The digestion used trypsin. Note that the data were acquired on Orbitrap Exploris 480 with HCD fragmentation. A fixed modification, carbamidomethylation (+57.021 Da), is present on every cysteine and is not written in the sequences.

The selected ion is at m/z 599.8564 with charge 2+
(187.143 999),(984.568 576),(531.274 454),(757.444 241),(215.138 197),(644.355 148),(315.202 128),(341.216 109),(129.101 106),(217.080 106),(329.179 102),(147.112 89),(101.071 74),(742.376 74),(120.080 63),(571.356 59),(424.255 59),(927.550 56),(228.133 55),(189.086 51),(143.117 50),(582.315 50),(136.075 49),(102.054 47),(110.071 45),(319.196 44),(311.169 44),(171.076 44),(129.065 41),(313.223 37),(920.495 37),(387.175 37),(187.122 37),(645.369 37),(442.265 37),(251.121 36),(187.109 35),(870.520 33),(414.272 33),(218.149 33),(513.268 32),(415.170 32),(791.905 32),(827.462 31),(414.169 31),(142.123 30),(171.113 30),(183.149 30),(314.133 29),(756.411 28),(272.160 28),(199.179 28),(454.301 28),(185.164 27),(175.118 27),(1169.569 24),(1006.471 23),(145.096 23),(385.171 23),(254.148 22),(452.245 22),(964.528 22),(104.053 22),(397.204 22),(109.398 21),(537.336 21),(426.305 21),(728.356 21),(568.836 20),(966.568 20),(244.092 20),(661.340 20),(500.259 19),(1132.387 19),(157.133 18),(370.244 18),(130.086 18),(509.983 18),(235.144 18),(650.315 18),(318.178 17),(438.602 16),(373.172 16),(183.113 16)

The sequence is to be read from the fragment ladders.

For the precursor at m/z 599.8564 in charge state 2+, the neutral mass is 1197.698 Da.

y ions: C-terminus first, starting mass water plus a proton (19.018):
y1 147.112: +128.094 = K
y2 218.149: +71.037 = A
y3 319.196: +101.047 = T
y5 531.274: +212.078 = possibly D + P (order not shown)
y6 644.355: +113.081 = L/I
y7 757.444: +113.089 = L/I
y8 870.520: +113.076 = L/I
y9 927.550: +57.030 = G
y10 984.568: +57.018 = G
From the final y ion to the whole peptide (MH+): 214.14 = possibly L/I + T (order not shown)

Beginning at a proton (1.007), read the b ions from the N-terminus:
b2 215.138: +214.131 = possibly L/I + T (order not shown)
b3 272.160: +57.022 = G
b4 329.179: +57.019 = G
b5 442.265: +113.086 = L/I

From these steps alone: {214.131}GGLLL{212.078}TAK. Leu and Ile weigh the same, so both are written L.

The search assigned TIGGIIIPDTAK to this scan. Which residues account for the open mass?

214.131 = TI (calculated 214.132)
212.078 = PD (calculated 212.080)
The whole peptide comes to 1197.697 Da, against 1197.698 measured.

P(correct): 99%
Peak assignments: 187.143 is a2, 984.568 is y10, 531.274 is y5, 757.444 is y7, 215.138 is b2, 644.355 is y6, 341.216 is int. IGGI, 129.101 is y1-H2O, 217.080 is int. DT, 329.179 is b4, 147.112 is y1, 424.255 is b5-H2O, 927.550 is y9, 228.133 is int. IGG, 189.086 is int. DT-CO, 143.117 is int. IG-CO, 319.196 is y3, 311.169 is b4-H2O, 442.265 is b5, 870.520 is y8, 414.272 is a5, 218.149 is y2, 513.268 is y5-H2O, 171.113 is int. IG, 314.133 is int. PDT, 272.160 is b3, 385.171 is int. PDTA, 254.148 is b3-H2O, 537.336 is b6-H2O, 966.568 is y10-H2O, 130.086 is y1-NH3